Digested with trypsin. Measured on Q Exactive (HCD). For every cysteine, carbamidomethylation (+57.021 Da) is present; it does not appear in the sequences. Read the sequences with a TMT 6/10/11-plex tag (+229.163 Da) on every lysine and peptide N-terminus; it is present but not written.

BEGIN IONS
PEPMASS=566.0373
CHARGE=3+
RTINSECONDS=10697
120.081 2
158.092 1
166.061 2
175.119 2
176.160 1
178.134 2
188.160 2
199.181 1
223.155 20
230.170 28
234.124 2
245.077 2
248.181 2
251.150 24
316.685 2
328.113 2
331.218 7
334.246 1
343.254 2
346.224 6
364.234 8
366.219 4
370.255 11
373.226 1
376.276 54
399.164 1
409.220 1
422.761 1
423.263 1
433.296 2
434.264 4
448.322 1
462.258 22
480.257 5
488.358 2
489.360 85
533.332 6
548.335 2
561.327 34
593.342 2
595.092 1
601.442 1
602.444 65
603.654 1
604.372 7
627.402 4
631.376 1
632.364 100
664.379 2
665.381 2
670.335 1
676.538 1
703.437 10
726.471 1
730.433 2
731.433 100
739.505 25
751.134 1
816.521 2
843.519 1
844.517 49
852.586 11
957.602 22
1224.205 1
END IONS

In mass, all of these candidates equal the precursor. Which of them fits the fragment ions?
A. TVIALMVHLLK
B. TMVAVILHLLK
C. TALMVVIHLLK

It's B: TMVAVILHLLK. Matched ions (b and y): 8 for A, 14 for B and 10 for C.

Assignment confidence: confident, 99%
Fragment ions: 731.433 b5 | 632.364 b4 | 489.360 y2 | 602.444 y3 | 376.276 y1 | 844.517 b6 | 561.327 b3 | 230.170 whole tag | 739.505 y4 | 251.150 int LH | 462.258 b2 | 957.602 b7 | 223.155 int LH-CO | 370.255 y4^2+ | 852.586 y5 | 703.437 a5 | 364.234 int ILH | 331.218 b1 | 604.372 b9^2+ | 533.332 a3 | 434.264 a2 | 816.521 a6